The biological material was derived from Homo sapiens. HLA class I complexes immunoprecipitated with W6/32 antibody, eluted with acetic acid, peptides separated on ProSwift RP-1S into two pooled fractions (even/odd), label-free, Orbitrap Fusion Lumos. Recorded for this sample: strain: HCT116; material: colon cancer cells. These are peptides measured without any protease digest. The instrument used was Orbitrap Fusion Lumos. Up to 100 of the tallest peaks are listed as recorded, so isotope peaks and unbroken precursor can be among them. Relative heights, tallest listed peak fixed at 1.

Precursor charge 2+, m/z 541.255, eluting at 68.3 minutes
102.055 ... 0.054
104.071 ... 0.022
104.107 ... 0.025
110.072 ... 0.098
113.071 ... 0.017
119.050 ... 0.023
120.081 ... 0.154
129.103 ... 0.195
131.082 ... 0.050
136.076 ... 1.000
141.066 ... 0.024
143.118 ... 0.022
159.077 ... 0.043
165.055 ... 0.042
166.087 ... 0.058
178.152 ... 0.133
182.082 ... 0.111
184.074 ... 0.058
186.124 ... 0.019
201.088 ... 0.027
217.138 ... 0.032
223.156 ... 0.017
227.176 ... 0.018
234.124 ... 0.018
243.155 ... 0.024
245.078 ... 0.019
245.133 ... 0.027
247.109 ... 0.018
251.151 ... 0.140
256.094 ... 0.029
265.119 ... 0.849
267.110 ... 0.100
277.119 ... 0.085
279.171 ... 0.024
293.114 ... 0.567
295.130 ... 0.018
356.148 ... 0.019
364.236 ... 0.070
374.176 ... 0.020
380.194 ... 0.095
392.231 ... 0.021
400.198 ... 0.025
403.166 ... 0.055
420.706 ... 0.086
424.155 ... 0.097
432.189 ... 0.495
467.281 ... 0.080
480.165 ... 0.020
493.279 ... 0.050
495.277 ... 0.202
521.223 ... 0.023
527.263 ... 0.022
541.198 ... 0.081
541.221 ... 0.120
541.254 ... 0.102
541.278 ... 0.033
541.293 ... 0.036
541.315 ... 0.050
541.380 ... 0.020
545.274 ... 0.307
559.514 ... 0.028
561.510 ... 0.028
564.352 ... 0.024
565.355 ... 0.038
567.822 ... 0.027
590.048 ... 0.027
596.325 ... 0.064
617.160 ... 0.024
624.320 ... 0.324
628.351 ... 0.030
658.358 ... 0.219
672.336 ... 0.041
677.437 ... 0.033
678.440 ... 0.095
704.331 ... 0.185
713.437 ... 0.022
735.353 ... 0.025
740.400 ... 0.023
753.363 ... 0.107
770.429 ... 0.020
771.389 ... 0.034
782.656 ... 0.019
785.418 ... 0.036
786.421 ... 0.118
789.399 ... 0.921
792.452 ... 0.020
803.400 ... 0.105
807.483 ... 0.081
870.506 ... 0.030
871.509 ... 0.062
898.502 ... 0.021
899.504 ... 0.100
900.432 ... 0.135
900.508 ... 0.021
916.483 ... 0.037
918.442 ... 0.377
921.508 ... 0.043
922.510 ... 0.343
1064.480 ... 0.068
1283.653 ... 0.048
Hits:
1. YEMILHEF (very high)
Molecular formula: C51H72N10O14S; Explained intensity: 62%; Backbone bonds with an ion: 7 of 7; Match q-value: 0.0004; Protein: Vacuolar protein sorting-associated protein 41 homolog (VPS41, P49754); Location: 461-468; Neutral mass: 1080.495 Da
Peak identities: 102.06 -> immonium E | 110.07 -> immonium H | 120.08 -> immonium F | 136.08 -> immonium Y | 166.09 -> y1 | 217.14 -> int(MI-CO) | 223.16 -> int(LH-CO) | 227.18 -> int(IL) | 245.13 -> int(MI) | 251.15 -> int(LH) | 265.12 -> a2 | 267.11 -> int(HE) | 277.12 -> y2-H2O | 293.11 -> b2 | 295.13 -> y2 | 364.24 -> int(ILH) | 374.18 -> int(EMI) | 380.19 -> int(LHE) | 424.16 -> b3 | 432.19 -> y3 | 493.28 -> int(ILHE) | 495.28 -> int(MILH) | 527.26 -> y4-H2O | 541.25 -> precursor²⁺ | 545.27 -> y4 | 658.36 -> y5 | 771.39 -> y6-H2O | 789.40 -> y6 | 900.43 -> y7-H2O | 918.44 -> y7
Likely co-fragmented peptide: GTDELRLLY (2+), giving 159.08 -> b2 | 182.08 -> y1 | 564.35 -> y4 | 672.34 -> b6 | 677.44 -> y5 | 785.42 -> b7 | 898.50 -> b8 | 921.51 -> y7